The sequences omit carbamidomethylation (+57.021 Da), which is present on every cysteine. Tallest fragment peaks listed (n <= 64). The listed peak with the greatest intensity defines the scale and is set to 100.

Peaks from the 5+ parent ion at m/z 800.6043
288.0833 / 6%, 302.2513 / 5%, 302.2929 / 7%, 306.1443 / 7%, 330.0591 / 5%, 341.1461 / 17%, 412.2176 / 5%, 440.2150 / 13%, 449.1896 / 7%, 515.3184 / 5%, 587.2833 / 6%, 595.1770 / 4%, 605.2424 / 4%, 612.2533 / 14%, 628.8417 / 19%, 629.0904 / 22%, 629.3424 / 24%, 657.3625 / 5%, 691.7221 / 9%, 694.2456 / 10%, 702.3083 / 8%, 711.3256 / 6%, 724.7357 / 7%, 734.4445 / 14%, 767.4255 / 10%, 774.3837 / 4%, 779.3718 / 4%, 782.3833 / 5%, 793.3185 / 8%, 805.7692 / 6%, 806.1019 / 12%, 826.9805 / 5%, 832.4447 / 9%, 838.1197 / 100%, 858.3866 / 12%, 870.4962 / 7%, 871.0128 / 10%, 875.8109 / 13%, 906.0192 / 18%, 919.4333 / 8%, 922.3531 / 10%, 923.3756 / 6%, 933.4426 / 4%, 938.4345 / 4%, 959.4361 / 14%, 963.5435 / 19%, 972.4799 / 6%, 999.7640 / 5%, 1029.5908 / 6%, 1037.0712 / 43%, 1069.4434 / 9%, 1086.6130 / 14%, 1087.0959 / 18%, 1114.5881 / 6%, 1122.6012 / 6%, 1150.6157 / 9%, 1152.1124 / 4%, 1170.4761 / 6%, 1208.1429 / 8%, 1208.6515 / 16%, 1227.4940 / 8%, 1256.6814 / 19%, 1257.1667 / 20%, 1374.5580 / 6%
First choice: DGDFCVVEFTGFLPDGAVFDASNAPGRKPIAFQLGKR
Certainty: firm, 99%
Modified residues: only the fixed ones; Chemical formula: C181H272N48O53S; Precursor mass error: +1.7 ppm; Protein: peptidylprolyl isomerase (Esi_0002_0313, D7FQE6); Protein positions: 72-108; Taxon: Ectocarpus siliculosus; Measured neutral mass: 3997.985 Da; Residues whose order the peaks leave open: D1-D3, F4-C5, G16-A17, N23-A24, P25-K28, P29-R37
Ions assigned: [(515.32, "y9 2+"), (734.44, "y13 2+"), (826.98, "y15 2+"), (870.50, "y16 2+"), (906.02, "y17 2+"), (963.54, "y18 2+"), (1037.07, "y19 2+"), (691.72, "y19 3+"), (1086.61, "y20 2+"), (724.74, "y20 3+"), (1150.62, "y22 2+"), (767.43, "y22 3+"), (1208.14, "y23 2+"), (805.77, "y23 3+"), (1256.68, "y24 2+"), (838.12, "y24 3+"), (875.81, "y25 3+"), (288.08, "b3"), (595.18, "b5"), (694.25, "b6"), (793.32, "b7"), (922.35, "b8"), (1069.44, "b9"), (1170.48, "b10"), (1227.49, "b11"), (1374.56, "b12"), (306.14, "int. FTG"), (341.15, "int. PDGA"), (440.22, "int. PDGAV"), (587.28, "int. PDGAVF"), (806.10, "y23 3+ M+1"), (1208.65, "y23 2+ M+1")]

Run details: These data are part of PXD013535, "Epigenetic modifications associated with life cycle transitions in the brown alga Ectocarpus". The sample originates from Ectocarpus siliculosus. The sample: strain: Ec32; material: histones from isolated nuclei; extract: acid-extracted histones, SDS-PAGE gel band, protease digest. Proteins were proteolysed with trypsin. The instrument was Q Exactive HF-X, and the fragmentation method was HCD.